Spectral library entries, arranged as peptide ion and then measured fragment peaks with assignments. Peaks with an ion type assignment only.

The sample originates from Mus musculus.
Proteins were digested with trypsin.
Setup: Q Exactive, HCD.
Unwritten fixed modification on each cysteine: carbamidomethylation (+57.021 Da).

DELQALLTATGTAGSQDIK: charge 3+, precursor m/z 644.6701
> 155.082 7 [internal TA-H2O]
> 157.133 8 [internal AL-CO]
> 159.076 8 [internal TG]
> 173.092 11 [internal TA]
> 185.128 13 [internal AL]
> 187.144 8 [internal LT-CO]
> 197.129 10 [internal LT-H2O]
> 199.181 8 [internal LL-CO]
> 200.103 9 [internal QA]
> 201.123 6 [internal DI-CO]
> 212.103 10 [internal ATG-H2O]
> 215.139 8 [internal LT]
> 217.082 60 [a2+]
> 227.175 6 [internal LL]
> 229.118 9 [internal DI]
> 230.115 7 [internal ATG]
> 242.150 24 [internal LQ]
> 244.093 6 [internal QD]
> 245.077 100 [b2+]
> 260.197 31 [y2+]
> 298.213 7 [internal ALL]
> 313.186 19 [internal LQA]
> 357.176 10 [internal QDI]
> 358.160 16 [b3+]
> 375.224 6 [y3+]
> 388.147 14 [internal GSQD]
> 426.272 6 [internal LQAL]
> 429.718 4 [y9-H2O++]
> 557.256 20 [b5+]
> 590.314 15 [y5+]
> 647.337 40 [y6+]
> 670.340 9 [b6+]
> 718.376 25 [y7+]
> 783.424 6 [b7+]
> 819.417 11 [y8+]
> 858.424 4 [y9-H2O+]
> 876.441 22 [y9+]
> 959.480 12 [y10-H2O+]
> 977.489 10 [y10+]
> 1030.517 10 [y11-H2O+]
> 1048.520 6 [y11+]
> 1131.566 6 [y12-H2O+]
Match probability: 99%

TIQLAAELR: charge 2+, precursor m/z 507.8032
> 158.093 6 [y1-NH3+]
> 175.119 25 [y1+]
> 187.144 100 [a2+]
> 197.128 10 [b2-H2O+]
> 214.155 3 [internal IQ-CO]
> 215.139 13 [b2+]
> 242.150 8 [internal IQ]
> 271.175 5 [y2-NH3+]
> 272.123 2 [internal AAE]
> 288.202 24 [y2+]
> 343.198 7 [b3+]
> 399.235 2 [y3-H2O+]
> 417.245 6 [y3+]
> 488.285 9 [y4+]
> 559.320 22 [y5+]
> 672.403 22 [y6+]
> 782.454 2 [y7-H2O+]
> 783.436 9 [y7-NH3+]
> 800.459 26 [y7+]
Match probability: 99%

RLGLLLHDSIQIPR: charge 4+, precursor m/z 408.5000
> 157.108 5 [y1-H2O+]
> 158.092 8 [y1-NH3+]
> 175.119 64 [y1+]
> 203.067 1 [internal DS]
> 212.139 2 [b4-NH3++]
> 251.150 5 [internal LH]
> 253.093 15 [internal HD]
> 254.161 5 [y2-H2O+]
> 255.145 23 [y2-NH3+]
> 272.171 100 [y2+]
> 322.114 2 [internal HDS-H2O]
> 327.213 12 [b3+]
> 340.124 3 [internal HDS]
> 366.176 2 [internal LHD]
> 385.255 21 [y3+]
> 402.263 6 [b7++]
> 412.301 7 [a4+]
> 440.297 11 [b4+]
> 459.780 34 [b8++]
> 494.290 20 [b9-H2O++]
> 496.287 13 [y4-NH3+]
> 503.296 26 [b9++]
> 513.315 15 [y4+]
> 525.385 7 [a5+]
> 536.360 1 [b5-NH3+]
> 550.832 5 [b10-H2O++]
> 553.379 14 [b5+]
> 559.842 2 [b10++]
> 638.469 15 [a6+]
> 666.465 43 [b6+]
> 803.521 3 [b7+]
Match probability: 99%

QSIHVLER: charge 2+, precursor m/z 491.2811
> 158.093 6 [y1-NH3+]
> 175.119 96 [y1+]
> 188.103 15 [a2+]
> 198.087 48 [b2-H2O+]
> 199.072 7 [b2-NH3+]
> 209.139 10 [internal HV-CO]
> 216.098 10 [b2+]
> 223.155 5 [internal IH-CO]
> 237.135 22 [internal HV]
> 243.133 6 [internal LE]
> 251.149 7 [internal IH]
> 287.133 6 [y2-NH3+]
> 304.160 7 [y2+]
> 311.172 5 [b3-H2O+]
> 327.190 8 [y5++]
> 338.183 6 [internal SIH]
> 417.246 61 [y3+]
> 449.215 26 [b4-NH3+]
> 482.275 4 [p-H2O++]
> 516.314 100 [y4+]
> 547.302 6 [b5-H2O+]
> 548.285 6 [b5-NH3+]
> 653.371 75 [y5+]
> 766.456 23 [y6+]
Match probability: 99%